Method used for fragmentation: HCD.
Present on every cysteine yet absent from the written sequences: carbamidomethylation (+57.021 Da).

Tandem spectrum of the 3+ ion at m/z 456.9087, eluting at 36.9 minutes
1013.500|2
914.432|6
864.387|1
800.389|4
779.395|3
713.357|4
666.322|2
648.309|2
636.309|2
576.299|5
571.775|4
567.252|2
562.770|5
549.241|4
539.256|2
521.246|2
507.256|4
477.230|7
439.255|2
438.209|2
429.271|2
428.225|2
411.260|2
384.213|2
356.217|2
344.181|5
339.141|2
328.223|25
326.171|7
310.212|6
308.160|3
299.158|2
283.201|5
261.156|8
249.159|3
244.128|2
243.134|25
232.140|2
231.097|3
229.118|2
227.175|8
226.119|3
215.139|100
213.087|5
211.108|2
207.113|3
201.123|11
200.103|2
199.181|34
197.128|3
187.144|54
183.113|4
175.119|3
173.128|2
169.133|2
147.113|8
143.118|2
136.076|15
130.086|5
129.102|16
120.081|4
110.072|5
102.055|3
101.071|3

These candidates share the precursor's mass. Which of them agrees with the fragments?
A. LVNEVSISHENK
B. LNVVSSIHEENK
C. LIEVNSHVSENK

C.

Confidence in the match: almost certain, 99%
Ions assigned: imm E 102.055; imm H 110.072; y1-18 129.102; y1-17 130.086; y1 147.113; a2 199.181; b2 227.175; y2-17 244.128; y2 261.156; a3 328.223; internal NSH 339.141; b3 356.217; internal VNSH 438.209; y4 477.230; y9(2+) 507.256; y10-18(2+) 562.770; y10(2+) 571.775; y5 576.299; y6 713.357; y7 800.389; y8 914.432; y9 1013.500